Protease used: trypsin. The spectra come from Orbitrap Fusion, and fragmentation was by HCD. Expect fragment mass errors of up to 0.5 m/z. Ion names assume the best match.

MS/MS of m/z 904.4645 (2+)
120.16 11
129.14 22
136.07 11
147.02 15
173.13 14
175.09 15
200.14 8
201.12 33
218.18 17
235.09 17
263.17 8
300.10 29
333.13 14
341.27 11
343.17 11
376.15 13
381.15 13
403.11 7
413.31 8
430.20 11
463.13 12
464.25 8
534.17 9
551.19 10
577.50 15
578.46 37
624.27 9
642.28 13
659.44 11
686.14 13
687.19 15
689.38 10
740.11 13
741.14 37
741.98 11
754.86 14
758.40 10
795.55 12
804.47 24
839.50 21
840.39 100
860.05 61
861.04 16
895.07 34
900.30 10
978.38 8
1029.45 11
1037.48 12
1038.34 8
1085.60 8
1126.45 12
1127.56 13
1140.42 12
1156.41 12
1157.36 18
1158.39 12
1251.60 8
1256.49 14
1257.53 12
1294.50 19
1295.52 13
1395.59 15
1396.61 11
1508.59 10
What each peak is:
| m/z | ion |
|---|---|
| 147.02 | y1+ +K |
| 218.18 | y2+ +A |
| 333.13 | y3+ +D |
| 1037.48 | y9+ |
| 1294.50 | y12+ +GSL |
| 1395.59 | y13+ +T |
| 1508.59 | y14+ +L |
| 754.86 | y14++ |
| 804.47 | y15++ +V |
| 201.12 | b2+ +TV |
| 300.10 | b3+ +V |
| 413.31 | b4+ +L |
| 129.14 | y1-H2O+ |
| 200.14 | y2-H2O+ |
| 430.20 | y4-H2O+ |
| 689.38 | y13-H2O++ |
| 840.39 | b9-H2O+ |
| 173.13 | a2+ |
| 895.07 | parent-H2O++ |
| 1038.34 | y9+ M+1 |
| 1295.52 | y12+ M+1 |
| 1396.61 | y13+ M+1 |
Best candidate: TVVLTGSLSQMSRDDAK - 99%
Modified residues: none | Formula: C74H130N22O28S | Mass error: -0.1 ppm | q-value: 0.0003